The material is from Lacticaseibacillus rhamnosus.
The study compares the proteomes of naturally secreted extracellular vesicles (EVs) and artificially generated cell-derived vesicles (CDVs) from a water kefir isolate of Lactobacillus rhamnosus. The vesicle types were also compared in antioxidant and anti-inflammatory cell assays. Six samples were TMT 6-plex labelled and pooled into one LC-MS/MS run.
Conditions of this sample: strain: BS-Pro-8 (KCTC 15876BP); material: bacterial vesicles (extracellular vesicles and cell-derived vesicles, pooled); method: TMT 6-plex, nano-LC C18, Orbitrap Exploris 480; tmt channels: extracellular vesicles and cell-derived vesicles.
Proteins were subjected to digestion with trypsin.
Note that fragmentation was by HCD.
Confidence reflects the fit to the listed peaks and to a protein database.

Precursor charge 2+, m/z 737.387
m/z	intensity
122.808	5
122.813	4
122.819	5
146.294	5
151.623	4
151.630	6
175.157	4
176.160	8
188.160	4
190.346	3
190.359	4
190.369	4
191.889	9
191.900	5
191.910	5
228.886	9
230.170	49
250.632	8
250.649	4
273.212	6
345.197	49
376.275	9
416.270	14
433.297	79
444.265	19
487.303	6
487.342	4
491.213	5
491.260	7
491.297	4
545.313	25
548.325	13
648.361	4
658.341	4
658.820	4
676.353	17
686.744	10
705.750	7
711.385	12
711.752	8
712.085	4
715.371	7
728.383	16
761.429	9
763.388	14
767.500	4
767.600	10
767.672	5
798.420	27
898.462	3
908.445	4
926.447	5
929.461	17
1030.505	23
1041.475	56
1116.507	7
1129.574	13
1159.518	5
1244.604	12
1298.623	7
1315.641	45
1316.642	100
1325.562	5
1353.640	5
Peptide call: [TMT6plex]-DVTMSYDGK[TMT6plex], firm
Explained intensity: 55%
Cleavages seen: 8 of 8
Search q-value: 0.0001
Order not shown by the fragments: none
Peak assignments:
376.275	y1
433.297	y2
548.325	y3
711.385	y4
798.420	y5
929.461	y6
1030.505	y7
1129.574	y8
345.197	b1
444.265	b2
545.313	b3
676.353	b4
763.388	b5
926.447	b6
1041.475	b7
658.341	b4-H2O
908.445	b6-H2O
416.270	a2
648.361	a4
728.383	p-H2O++
230.170	cleaved tag